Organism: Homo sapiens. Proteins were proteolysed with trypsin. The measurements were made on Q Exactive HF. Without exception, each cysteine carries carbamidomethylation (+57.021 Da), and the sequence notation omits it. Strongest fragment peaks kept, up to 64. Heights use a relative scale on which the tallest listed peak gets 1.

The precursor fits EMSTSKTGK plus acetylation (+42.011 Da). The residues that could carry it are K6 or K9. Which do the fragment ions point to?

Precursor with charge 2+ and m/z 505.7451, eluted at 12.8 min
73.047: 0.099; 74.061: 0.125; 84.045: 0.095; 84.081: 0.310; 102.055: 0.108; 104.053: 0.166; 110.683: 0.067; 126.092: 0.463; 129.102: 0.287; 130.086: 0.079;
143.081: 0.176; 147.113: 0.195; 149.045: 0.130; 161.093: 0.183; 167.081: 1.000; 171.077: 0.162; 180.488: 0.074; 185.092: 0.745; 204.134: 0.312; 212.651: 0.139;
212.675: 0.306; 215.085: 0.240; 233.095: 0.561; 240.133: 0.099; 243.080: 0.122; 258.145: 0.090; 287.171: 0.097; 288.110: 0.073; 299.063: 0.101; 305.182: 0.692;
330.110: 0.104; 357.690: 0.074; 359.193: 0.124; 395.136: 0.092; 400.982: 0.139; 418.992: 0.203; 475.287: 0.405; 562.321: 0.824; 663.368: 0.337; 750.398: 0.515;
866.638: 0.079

The answer is K6, corresponding to EMSTSK(ac)TGK. Putting the modification on K6 matches y1+ at 147.113, y2+ at 204.134 and y3+ at 305.182; putting it on K9 does not.

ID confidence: 0.99
Explained peaks:
74.061,imm T
84.045,imm E-H2O
84.081,imm K-NH3
102.055,a1+
104.053,imm M
126.092,imm K(ac)-NH3
129.102,y1-H2O+
130.086,y1-NH3+
147.113,y1+
204.134,y2+
233.095,a2+
240.133,internal SK(ac)-H2O
243.080,b2-H2O+
258.145,internal SK(ac)
287.171,y3-H2O+
305.182,y3+
330.110,b3-H2O+
359.193,internal TSK(ac)
475.287,y4+
562.321,y5+
663.368,y6+
750.398,y7+